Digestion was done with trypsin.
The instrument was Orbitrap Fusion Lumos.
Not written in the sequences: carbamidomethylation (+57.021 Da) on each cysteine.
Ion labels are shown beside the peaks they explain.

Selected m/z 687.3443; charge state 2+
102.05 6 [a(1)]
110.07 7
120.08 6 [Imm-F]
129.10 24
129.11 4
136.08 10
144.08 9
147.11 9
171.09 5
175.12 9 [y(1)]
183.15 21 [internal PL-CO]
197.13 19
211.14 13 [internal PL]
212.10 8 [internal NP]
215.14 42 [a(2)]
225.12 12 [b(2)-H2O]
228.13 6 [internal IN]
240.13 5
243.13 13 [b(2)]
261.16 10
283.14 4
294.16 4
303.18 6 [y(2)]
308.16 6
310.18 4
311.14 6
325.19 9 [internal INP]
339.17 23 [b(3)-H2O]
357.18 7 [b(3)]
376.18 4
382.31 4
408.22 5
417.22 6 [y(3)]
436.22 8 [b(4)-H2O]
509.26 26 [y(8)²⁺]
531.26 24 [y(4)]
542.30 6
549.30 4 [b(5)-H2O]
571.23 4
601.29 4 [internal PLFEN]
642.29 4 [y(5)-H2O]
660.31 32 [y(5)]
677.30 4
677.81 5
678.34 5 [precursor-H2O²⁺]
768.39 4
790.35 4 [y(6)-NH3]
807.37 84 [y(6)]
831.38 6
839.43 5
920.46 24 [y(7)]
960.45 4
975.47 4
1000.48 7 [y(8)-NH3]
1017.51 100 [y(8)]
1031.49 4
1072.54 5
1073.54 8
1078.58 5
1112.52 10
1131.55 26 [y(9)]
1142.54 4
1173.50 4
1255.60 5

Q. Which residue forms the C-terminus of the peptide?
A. Arginine, R.

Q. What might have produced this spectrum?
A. EINPLFENNQR, 0.99

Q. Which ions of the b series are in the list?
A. b2 and b3.

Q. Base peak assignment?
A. At m/z 1017.51 the ion is y(8), which denotes the last 8 residues (PLFENNQR), charge 1+.

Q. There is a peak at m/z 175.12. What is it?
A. mz=175.12; ion=y(1); description=the last residue (R), charge 1+

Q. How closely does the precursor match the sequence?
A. Referenced to the computed m/z of 687.3440, the error is +0.4 ppm.